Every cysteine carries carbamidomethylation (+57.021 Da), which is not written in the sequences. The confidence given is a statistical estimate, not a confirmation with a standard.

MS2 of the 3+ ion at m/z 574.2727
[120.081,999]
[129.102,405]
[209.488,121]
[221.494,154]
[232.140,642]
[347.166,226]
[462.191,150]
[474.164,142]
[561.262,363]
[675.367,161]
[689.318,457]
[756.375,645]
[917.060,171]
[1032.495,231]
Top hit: HRYIGEFEQVDDGR
Est. probability: 0.90
Molecular formula: C74H109N23O25 | Error: -0.1 ppm | Share of listed intensity explained: 76% | Backbone bonds with an ion: 6 of 13 | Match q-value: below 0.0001 | Measured neutral mass: 1719.796 Da | Stretches of unproven order: H1-E6, F7-E8, G13-R14
Interpreted peaks: F immonium (120.081); y2 (232.140); y3 (347.166); y4 (462.191); y5 (561.262); y6 (689.318); b6 (756.375); b8 (1032.495)

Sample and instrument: The sample under study is from Nitrososphaera viennensis EN76. Conditions of this sample: strain: EN76; material: cells; treatment: copper limitation (TETA chelator); time: 13 days; extract: TRIzol protein extract. Protein digestion was performed with trypsin. The instrument used was Q Exactive Plus. Fragments with a clear isotope pattern were recalculated as singly charged ions.